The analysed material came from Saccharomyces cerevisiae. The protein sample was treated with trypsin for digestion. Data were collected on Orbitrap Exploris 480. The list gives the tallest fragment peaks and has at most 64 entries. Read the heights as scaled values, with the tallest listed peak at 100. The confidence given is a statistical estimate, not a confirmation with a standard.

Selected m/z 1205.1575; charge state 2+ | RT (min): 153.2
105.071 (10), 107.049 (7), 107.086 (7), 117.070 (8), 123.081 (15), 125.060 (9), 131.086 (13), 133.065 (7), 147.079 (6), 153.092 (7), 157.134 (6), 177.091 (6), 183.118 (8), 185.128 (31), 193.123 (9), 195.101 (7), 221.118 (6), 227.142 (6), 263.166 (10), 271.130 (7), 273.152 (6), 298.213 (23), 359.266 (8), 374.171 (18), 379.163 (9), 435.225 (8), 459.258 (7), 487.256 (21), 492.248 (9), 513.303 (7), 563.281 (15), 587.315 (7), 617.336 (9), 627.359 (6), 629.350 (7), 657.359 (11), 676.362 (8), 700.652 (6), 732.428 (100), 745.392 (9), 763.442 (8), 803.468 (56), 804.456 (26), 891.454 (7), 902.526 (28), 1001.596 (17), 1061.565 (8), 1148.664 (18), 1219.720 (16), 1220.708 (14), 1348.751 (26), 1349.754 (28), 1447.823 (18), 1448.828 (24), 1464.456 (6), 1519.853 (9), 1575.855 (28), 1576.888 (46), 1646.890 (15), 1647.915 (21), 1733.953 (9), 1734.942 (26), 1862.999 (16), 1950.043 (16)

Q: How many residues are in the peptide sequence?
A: 24 residues long.

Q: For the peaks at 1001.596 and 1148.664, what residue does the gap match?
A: A difference of 147.068 is observed; it matches phenylalanine (F), residue mass 147.068.

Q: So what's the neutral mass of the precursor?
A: Neutral mass = 2 × (m/z − 1.00728) = 2408.300 Da.

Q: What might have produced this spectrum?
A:
1. IAIYSGASAGAVEAFVVAPFELVK | firm

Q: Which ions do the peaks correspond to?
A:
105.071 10 ?
107.049 7 ?
107.086 7 ?
117.070 8 ?
123.081 15 ?
125.060 9 ?
131.086 13 ?
133.065 7 ?
147.079 6 ?
153.092 7 ?
157.134 6 a2
177.091 6 ?
183.118 8 ?
185.128 31 b2
193.123 9 ?
195.101 7 ?
221.118 6 ?
227.142 6 ?
263.166 10 ?
271.130 7 ?
273.152 6 ?
298.213 23 b3
359.266 8 y3
374.171 18 int. PFE
379.163 9 int. YSGA
435.225 8 int. AIYS
459.258 7 ?
487.256 21 int. PFEL
492.248 9 ?
513.303 7 ?
563.281 15 ?
587.315 7 b6-H2O
617.336 9 ?
627.359 6 ?
629.350 7 ?
657.359 11 ?
676.362 8 b7
700.652 6 ?
732.428 100 y6
745.392 9 b8-H2O
763.442 8 ?
803.468 56 y7
804.456 26 ?
891.454 7 b10
902.526 28 y8
1001.596 17 y9
1061.565 8 b12
1148.664 18 y10
1219.720 16 y11
1220.708 14 ?
1348.751 26 y12
1349.754 28 y12 M+1
1447.823 18 y13
1448.828 24 y13 M+1
1464.456 6 ?
1519.853 9 ?
1575.855 28 y15
1576.888 46 ?
1646.890 15 y16
1647.915 21 ?
1733.953 9 y17
1734.942 26 ?
1862.999 16 ?
1950.043 16 ?

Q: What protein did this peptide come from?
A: Mitochondrial 2-oxodicarboxylate carrier 1 (ODC1, Q03028), residues 124 to 147.

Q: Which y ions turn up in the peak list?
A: y3, y6, y7, y8, y9, y10, y11, y12, y13, y15, y16 and y17.

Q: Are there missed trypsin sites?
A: Zero.